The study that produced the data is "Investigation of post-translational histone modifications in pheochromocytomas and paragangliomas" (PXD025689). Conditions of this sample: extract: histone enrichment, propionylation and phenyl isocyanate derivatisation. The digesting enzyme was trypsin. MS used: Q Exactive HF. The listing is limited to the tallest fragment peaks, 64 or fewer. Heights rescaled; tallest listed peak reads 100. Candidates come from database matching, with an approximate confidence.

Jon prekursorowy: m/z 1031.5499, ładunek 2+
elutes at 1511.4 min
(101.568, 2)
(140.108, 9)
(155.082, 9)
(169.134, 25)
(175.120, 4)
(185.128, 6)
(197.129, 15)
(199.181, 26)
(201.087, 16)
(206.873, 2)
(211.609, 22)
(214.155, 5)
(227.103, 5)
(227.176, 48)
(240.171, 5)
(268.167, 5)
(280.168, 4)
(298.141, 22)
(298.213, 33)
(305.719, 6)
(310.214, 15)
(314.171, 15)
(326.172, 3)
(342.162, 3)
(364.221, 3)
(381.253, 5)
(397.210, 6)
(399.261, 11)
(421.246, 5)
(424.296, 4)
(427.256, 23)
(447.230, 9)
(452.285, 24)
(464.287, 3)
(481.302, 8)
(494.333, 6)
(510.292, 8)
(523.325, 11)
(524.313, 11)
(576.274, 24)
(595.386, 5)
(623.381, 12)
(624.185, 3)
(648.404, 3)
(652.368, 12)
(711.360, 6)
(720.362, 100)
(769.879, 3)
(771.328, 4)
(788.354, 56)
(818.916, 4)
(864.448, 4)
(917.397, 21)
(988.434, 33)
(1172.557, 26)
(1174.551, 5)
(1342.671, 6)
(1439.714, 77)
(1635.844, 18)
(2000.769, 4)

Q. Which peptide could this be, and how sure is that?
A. LLAEPVPGIK(prop)AEPDESNAR
Assignment confidence: 90%

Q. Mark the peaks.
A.
155.082 internal-PG
169.134 internal-PV-CO
175.120 y1
185.128 internal-LA
197.129 internal-PV
199.181 a2
201.087 internal-AE
227.103 internal-EP
227.176 b2
268.167 internal-PGI
298.141 internal-AEP
298.213 b3
314.171 internal-LAE
326.172 internal-EPV
397.210 internal-AEPV
399.261 a4
427.256 b4
447.230 y4
452.285 internal-PGIK(prop)
464.287 internal-PVPGI
523.325 internal-PGIK(prop)A
524.313 b5
576.274 y5
595.386 a6
623.381 b6
652.368 internal-PGIK(prop)AE
711.360 y13-H2O++
720.362 y13++
771.328 y7-NH3
788.354 y7
917.397 y8
988.434 y9
1172.557 y10
1342.671 y12
1439.714 y13
1635.844 y15

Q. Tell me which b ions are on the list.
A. b2, b3, b4, b5 and b6.

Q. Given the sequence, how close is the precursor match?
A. We calculate m/z 1031.5444, so the error is +5.3 ppm.

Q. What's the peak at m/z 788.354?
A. The signal at m/z 788.354 corresponds to y7, namely the last 7 residues (PDESNAR), charge 1+.

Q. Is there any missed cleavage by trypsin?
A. Missed sites: 0.